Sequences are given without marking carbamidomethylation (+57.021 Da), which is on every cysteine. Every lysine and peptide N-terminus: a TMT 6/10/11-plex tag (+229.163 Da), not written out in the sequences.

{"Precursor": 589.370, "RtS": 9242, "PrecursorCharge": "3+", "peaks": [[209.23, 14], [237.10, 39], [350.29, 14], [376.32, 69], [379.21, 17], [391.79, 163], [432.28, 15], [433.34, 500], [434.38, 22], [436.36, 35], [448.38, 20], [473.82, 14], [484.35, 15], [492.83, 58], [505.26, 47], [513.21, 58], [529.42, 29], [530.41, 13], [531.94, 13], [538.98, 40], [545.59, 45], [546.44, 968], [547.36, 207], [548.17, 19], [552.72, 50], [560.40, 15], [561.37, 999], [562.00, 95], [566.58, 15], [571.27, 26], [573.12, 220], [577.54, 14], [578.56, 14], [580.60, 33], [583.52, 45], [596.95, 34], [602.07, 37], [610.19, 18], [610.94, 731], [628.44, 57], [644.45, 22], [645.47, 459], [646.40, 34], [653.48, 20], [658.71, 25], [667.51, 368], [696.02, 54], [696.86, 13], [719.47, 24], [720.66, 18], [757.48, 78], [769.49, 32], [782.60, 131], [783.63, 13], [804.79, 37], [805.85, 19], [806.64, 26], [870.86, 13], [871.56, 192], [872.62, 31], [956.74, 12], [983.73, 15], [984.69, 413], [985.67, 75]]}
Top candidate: VSLVENIHVLGK
Estimated confidence: 0.99
Mods: only the fixed ones; Elemental formula: C75[13C]8H142N18[15N]2O21; Share of listed intensity explained: 81%; Bond coverage: 8 of 11; From protein: Breast cancer type 2 susceptibility protein (BRCA2, P51587); Protein's organism: Homo sapiens
Fragment ions: 376.32 y1 | 433.34 y2 | 546.44 y3 | 645.47 y4 | 782.60 y5 | 391.79 y5²⁺ | 505.26 y7²⁺ | 719.47 y11²⁺ | 757.48 b5 | 871.56 b6 | 436.36 b6²⁺ | 984.69 b7 | 492.83 b7²⁺ | 561.37 b8²⁺ | 610.94 b9²⁺ | 667.51 b10²⁺ | 696.02 b11²⁺ | 434.38 y2 M+1 | 547.36 y3 M+1 | 646.40 y4 M+1 | 783.63 y5 M+1 | 872.62 b6 M+1 | 985.67 b7 M+1

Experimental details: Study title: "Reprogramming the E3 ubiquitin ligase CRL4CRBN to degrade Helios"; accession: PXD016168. Organism(s): Homo sapiens. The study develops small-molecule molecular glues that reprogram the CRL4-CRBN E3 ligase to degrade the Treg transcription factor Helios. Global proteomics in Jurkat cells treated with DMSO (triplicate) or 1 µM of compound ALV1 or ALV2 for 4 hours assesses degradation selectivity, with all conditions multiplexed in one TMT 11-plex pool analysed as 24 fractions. The peptides come from proteins digested with trypsin. Data were collected with CID fragmentation on Orbitrap Fusion Lumos. Low-resolution MS/MS; allow 0.5 m/z on fragment masses.